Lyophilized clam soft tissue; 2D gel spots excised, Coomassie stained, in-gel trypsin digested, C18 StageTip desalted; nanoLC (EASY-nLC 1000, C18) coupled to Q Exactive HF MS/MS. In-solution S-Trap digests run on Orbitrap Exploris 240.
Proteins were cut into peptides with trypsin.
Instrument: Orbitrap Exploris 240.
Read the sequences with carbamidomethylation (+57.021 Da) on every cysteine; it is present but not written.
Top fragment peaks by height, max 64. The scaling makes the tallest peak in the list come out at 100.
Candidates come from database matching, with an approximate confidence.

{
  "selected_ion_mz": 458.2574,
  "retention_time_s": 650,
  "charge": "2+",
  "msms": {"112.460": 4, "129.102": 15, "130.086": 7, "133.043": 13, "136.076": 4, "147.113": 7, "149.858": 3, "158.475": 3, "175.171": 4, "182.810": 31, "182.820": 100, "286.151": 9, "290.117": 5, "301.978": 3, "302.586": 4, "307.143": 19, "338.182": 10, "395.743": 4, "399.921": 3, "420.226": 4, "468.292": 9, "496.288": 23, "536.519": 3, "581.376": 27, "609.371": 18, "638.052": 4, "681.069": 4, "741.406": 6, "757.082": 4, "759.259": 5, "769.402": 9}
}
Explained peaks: 147.11 is y1 +K, 307.14 is y2 +C, 420.23 is y3 +I, 286.15 is b2 +RE, 496.29 is b4 +PI, 609.37 is b5 +I, 769.40 is b6 +C, 129.10 is y1-18, 130.09 is y1-17, 290.12 is y2-17, 468.29 is a4, 581.38 is a5, 741.41 is a6, 133.04 is immonium C(cam)
Candidate peptides:
* REPIICK (prob. 50%)
* REPILCK (prob. 50%)
The sequence fits with Ile and with Leu.